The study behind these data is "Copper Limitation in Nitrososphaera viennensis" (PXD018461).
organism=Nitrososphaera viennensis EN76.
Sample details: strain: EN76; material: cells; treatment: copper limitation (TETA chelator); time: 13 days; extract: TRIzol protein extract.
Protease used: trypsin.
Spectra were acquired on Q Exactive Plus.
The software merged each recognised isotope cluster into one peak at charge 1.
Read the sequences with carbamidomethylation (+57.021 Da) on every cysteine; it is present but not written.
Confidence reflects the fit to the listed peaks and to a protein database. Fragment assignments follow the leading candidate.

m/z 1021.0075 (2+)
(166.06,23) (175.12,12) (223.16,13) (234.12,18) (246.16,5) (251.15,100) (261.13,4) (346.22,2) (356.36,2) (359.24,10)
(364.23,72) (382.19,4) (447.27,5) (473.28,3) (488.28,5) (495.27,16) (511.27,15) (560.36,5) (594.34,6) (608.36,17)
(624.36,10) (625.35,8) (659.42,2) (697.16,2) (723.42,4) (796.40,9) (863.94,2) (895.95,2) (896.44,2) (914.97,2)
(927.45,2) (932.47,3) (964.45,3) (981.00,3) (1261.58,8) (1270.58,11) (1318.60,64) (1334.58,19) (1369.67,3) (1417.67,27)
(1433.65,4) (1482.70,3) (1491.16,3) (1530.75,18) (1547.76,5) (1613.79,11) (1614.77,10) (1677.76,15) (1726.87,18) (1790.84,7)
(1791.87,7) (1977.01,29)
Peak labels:
| m/z | ion |
|---|---|
| 175.12 | y1 |
| 223.16 | a2 |
| 246.16 | y2 |
| 251.15 | b2 |
| 261.13 | internal LM(ox) |
| 346.22 | b3-H2O |
| 359.24 | y3 |
| 364.23 | b3 |
| 447.27 | b4-CH4SO |
| 473.28 | internal LM(ox)LV |
| 488.28 | y4 |
| 511.27 | b4 |
| 560.36 | b5-CH4SO |
| 624.36 | b5 |
| 625.35 | y5 |
| 723.42 | b6 |
| 796.40 | y7 |
| 863.94 | y16-CH4SO²⁺ |
| 895.95 | y16²⁺ |
| 927.45 | y8 |
| 1261.58 | y11 |
| 1318.60 | y12 |
| 1417.67 | y13 |
| 1530.75 | y14 |
| 1613.79 | y15-CH4SO |
| 1677.76 | y15 |
| 1726.87 | y16-CH4SO |
Matches:
1. IHLM(ox)LVGGNYMGNHELAR | confident, 99%
Calculated mass: 2040.0033 Da
Precursor mass error: -1.4 ppm
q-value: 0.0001
From protein: Uncharacterized protein (NVIE_014250, A0A060HK41)
Position in protein: 51-68
Measured neutral mass: 2040.000 Da
Order taken from the database: I1-H2, G8-Y10, G12-N13